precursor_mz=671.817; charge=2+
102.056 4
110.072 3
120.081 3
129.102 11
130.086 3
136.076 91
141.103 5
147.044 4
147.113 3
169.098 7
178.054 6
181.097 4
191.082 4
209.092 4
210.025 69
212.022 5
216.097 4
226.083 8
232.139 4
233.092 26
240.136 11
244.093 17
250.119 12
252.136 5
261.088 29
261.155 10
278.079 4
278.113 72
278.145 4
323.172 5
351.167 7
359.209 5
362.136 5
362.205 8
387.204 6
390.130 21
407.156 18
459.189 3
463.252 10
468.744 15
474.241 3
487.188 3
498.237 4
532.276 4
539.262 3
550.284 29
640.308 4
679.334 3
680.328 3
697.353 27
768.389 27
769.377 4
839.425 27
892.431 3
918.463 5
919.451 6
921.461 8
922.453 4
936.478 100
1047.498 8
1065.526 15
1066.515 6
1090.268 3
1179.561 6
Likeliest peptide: YNEPAAFSTTNK
Probability: 0.99
Mods: none; Share of listed intensity explained: 74%; Residues whose order the peaks leave open: none
Fragment ions: 102.056 -> E immonium, 120.081 -> F immonium, 129.102 -> y1-H2O, 130.086 -> y1-NH3, 136.076 -> Y immonium, 141.103 -> internal PA-CO, 147.113 -> y1, 169.098 -> internal PA, 216.097 -> internal TN, 226.083 -> internal NE-H2O, 240.136 -> internal PAA, 244.093 -> internal NE, 250.119 -> a2, 261.088 -> b2-NH3, 261.155 -> y2, 278.113 -> b2, 362.205 -> y3, 387.204 -> internal PAAF, 390.130 -> b3-NH3, 407.156 -> b3, 463.252 -> y4, 468.744 -> y9^2, 487.188 -> b4-NH3, 532.276 -> y5-H2O, 550.284 -> y5, 680.328 -> y6-NH3, 697.353 -> y6, 768.389 -> y7, 839.425 -> y8, 918.463 -> y9-H2O, 919.451 -> y9-NH3, 936.478 -> y9, 1065.526 -> y10, 1179.561 -> y11

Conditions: The protease used was trypsin. Fragment spectra were generated by HCD and measured on Q Exactive.